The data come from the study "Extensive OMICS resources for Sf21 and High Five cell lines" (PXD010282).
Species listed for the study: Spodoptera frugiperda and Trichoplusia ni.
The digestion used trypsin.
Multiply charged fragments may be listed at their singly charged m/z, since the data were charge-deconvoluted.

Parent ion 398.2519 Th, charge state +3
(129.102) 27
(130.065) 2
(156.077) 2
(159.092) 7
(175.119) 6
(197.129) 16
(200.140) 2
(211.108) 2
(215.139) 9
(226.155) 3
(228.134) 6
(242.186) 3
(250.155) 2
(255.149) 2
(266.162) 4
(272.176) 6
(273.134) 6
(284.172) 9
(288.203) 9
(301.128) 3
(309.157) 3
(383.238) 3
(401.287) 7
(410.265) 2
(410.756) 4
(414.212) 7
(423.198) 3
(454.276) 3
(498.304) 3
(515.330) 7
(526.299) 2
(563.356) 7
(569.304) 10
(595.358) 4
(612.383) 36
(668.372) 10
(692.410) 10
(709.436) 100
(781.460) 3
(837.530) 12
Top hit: ELIKPPNILR, probability 99%
Modified residues: none
Chemical formula: C55H97N15O14
Theoretical neutral mass: 1191.7339 Da
Error: -0.1 ppm
Intensity explained: 64%
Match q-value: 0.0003
Peaks accounted for:
mz,ion
175.119,y(1)
200.140,NI-CO internal
215.139,a(2)
226.155,KP internal
228.134,NI internal
242.186,IK internal
288.203,y(2)
309.157,PPN internal
401.287,y(3)
410.756,y(7)-NH3²⁺
498.304,y(4)-NH3
515.330,y(4)
563.356,b(5)-H2O
595.358,y(5)-NH3
612.383,y(5)
692.410,y(6)-NH3
709.436,y(6)
837.530,y(7)